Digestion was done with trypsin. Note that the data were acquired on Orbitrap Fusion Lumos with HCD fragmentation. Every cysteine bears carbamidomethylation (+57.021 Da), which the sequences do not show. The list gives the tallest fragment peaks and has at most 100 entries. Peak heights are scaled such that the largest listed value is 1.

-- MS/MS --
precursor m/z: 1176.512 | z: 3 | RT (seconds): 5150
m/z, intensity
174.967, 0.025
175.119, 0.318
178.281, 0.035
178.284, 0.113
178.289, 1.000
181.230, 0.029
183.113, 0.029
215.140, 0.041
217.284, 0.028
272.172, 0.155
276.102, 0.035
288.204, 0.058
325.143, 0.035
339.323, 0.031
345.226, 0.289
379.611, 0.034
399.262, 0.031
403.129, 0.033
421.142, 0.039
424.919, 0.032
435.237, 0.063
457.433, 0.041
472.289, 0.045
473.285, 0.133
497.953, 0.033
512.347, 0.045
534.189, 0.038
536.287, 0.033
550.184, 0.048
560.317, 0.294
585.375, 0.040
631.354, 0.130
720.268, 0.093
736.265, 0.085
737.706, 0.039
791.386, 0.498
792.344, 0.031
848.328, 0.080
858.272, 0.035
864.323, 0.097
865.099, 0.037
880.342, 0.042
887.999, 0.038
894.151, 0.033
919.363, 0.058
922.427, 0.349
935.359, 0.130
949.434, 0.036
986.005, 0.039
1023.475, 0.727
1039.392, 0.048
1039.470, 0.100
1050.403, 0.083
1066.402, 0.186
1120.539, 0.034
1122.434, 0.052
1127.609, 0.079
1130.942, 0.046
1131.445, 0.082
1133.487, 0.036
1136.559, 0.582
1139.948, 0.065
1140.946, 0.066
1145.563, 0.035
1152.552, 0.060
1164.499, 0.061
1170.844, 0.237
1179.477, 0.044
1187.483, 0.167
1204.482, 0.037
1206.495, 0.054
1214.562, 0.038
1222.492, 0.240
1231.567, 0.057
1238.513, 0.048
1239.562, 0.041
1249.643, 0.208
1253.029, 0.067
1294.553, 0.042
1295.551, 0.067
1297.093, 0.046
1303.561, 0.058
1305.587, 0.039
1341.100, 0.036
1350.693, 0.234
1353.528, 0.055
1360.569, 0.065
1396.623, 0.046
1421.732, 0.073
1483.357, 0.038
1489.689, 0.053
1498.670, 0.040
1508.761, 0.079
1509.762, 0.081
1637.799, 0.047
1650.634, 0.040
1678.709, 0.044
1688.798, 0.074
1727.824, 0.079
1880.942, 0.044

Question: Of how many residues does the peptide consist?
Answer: Residue count: 31.

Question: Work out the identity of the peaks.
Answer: 175.119 is y1 +R; 288.204 is y2 +L; 345.226 is y3 +G; 473.285 is y4 +Q; 560.317 is y5 +S; 631.354 is y6 +A; 791.386 is y7 +C; 922.427 is y8 +M; 1023.475 is y9 +T; 1136.559 is y10 +L; 1249.643 is y11 +L; 1350.693 is y12 +T; 1421.732 is y13 +A; 1508.761 is y14 +S; 1637.799 is y15 +E; 1231.567 is y22²⁺; 1297.093 is y23²⁺ +M; 1489.689 is y26²⁺ +WQA; 421.142 is b4; 550.184 is b5 +E; 736.265 is b6 +W; 864.323 is b7 +Q; 935.359 is b8 +A; 1066.402 is b9 +M; 1222.492 is b11 +GV; 1353.528 is b12 +M; 403.129 is b4-H2O; 1204.482 is b11-H2O; 1170.844 is p-NH3³⁺; 215.140 is int TL; 399.262 is int ATLL; 1509.762 is y14 isotope

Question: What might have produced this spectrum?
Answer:
* GSM[Oxidation]EEWQAMGVMNYEMESATLLTMCASQGLR	secure, 99%

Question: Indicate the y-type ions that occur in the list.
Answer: y1, y2, y3, y4, y5, y6, y7, y8, y9, y10, y11, y12, y13, y14, y15, y22, y23 and y26.